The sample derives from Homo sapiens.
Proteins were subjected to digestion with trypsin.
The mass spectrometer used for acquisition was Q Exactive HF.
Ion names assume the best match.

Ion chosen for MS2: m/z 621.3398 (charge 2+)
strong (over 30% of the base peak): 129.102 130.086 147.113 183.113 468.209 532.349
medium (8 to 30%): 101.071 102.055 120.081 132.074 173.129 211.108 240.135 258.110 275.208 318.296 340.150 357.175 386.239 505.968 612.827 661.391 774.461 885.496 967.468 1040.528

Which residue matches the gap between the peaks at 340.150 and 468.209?
That is a gap of 128.059, so it matches glutamine (Q) (residue mass 128.059).

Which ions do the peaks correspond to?
147.113: y1 +K; 275.208: y2 +K; 532.349: y4 +KE; 661.391: y5 +E; 774.461: y6 +L; 211.108: b2 +[Gln->pyro-Glu]-QV; 340.150: b3 +E; 468.209: b4 +Q; 967.468: b8; 129.102: y1-H2O; 130.086: y1-NH3; 386.239: y3-H2O; 885.496: y7-NH3; 183.113: a2; 612.827: prec-NH3^2; 258.110: int(EQ); 357.175: int(VEQ); 101.071: imm Q; 102.055: imm E

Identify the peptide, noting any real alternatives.
[Gln->pyro-Glu]-QVEQLEKEKK (99%)

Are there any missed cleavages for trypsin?
2, located after K7 and K9.

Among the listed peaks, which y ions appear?
y1, y2, y4, y5 and y6.

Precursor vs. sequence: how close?
Calculation gives m/z 621.3404, hence an error of -1.0 ppm.

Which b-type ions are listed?
b2, b3, b4 and b8.